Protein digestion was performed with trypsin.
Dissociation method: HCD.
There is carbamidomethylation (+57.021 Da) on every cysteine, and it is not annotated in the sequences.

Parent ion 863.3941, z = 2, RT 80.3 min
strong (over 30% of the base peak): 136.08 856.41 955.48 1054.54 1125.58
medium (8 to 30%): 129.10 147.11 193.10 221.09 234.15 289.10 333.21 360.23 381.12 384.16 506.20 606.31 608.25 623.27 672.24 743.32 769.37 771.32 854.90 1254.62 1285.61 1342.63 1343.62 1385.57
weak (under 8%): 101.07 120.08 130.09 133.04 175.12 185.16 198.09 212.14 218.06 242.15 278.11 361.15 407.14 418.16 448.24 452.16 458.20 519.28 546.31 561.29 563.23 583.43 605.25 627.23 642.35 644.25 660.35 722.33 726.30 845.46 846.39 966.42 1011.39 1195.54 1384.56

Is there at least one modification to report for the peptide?
No reportable modification.

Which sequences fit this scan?
YGYGCAVVSYSADVSK
Posterior probability: 0.99
Runners-up: nothing close

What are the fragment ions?
mz,ion
129.10,y1-H2O
130.09,y1-NH3
133.04,immonium C(cam)
136.08,immonium Y
147.11,y1
193.10,a2
218.06,internal GC
221.09,b2
234.15,y2
278.11,internal GYG
289.10,internal GCA
333.21,y3
381.12,internal YGC
384.16,b3
448.24,y4
452.16,internal YGCA
519.28,y5
606.31,y6
644.25,a6
672.24,b6
743.32,a7
769.37,y7
771.32,b7
856.41,y8
955.48,y9
1054.54,y10
1125.58,y11
1285.61,y12
1342.63,y13